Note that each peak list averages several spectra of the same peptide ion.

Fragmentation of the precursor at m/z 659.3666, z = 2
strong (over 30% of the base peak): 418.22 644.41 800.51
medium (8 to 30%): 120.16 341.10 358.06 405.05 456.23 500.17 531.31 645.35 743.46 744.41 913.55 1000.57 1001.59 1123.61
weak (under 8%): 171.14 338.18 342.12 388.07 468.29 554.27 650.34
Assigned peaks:
| m/z | ion |
|---|---|
| 418.22 | y4 |
| 531.31 | y5 |
| 644.41 | y6 |
| 743.46 | y7 |
| 800.51 | y8 |
| 913.55 | y9 |
| 1000.57 | y10 |
| 405.05 | b4 |
| 388.07 | b4-NH3 |
| 500.17 | b5-H2O |
| 650.34 | prec-H2O++ |
| 645.35 | y6 M+1 |
| 744.41 | y7 M+1 |
| 1001.59 | y10 M+1 |
Interpretation: DDSSIGVIILTGK
Probability correct: 0.99
Other candidates: nothing close
Formula: C57H100N14O21
Calculated mass: 1316.7187 Da
Explained intensity: 78%
Residues the ladder does not order: D1-S3, L10-K13

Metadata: The sample is from Zea mays. Fragmentation type: HCD. MS2 resolution: low (0.5 m/z tolerance).